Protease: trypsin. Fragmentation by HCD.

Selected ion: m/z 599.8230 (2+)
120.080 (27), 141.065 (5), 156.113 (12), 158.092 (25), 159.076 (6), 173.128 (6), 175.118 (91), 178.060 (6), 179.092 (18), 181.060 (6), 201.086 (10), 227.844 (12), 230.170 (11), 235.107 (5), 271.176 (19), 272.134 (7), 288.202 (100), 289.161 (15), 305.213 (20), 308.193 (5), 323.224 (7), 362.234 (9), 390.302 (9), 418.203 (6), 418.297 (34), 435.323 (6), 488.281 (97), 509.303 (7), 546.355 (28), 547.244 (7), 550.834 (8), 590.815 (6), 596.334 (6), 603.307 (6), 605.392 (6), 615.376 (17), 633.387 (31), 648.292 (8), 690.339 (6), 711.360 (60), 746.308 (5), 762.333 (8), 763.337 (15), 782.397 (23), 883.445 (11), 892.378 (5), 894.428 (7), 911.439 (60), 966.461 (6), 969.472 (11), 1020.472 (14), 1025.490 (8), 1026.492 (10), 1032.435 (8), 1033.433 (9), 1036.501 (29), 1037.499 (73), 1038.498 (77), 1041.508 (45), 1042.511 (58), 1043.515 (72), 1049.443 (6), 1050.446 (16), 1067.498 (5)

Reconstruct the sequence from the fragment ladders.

At charge 2+, a precursor m/z of 599.8230 gives a neutral mass of 1197.631 Da.

We read the y series from the C-terminus, starting from water plus a proton (19.018):
y1 175.118: +156.100 = R
y2 288.202: +113.084 = L/I
y4 488.281: +200.079 = possibly A + E
y5 603.307: +115.026 = D
y6 690.339: +87.032 = S
How far from the last y ion to MH+? 508.30 = possibly F + G, after taking off the terminal +304.21

The b series is read from the N-terminus and starts from a proton (1.007):
b1 362.234: +361.227 = G with the terminal +304.21
b2 509.303: +147.069 = F
b3 596.334: +87.031 = S
b4 711.360: +115.026 = D
b5 782.397: +71.037 = A
b6 911.439: +129.042 = E
Last b -> MH+ - H2O (whole peptide): 269.19 = possibly L/I + R

The peptide that matches is (+304.21)-GFSDAEIR, with a calculated mass of 1197.631 Da. These steps cannot tell L from I.

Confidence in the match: 0.99
Peak annotations:
- immonium F, 120.080
- y1-NH3, 158.092
- y1, 175.118
- internal-AE, 201.086
- internal-FS, 235.107
- y2-NH3, 271.176
- y2, 288.202
- tag ion, 305.213
- b1, 362.234
- y4, 488.281
- b2, 509.303
- prec-H2O²⁺, 590.815
- b3, 596.334
- y5, 603.307
- y6, 690.339
- b4, 711.360
- b5, 782.397
- a6, 883.445
- b6, 911.439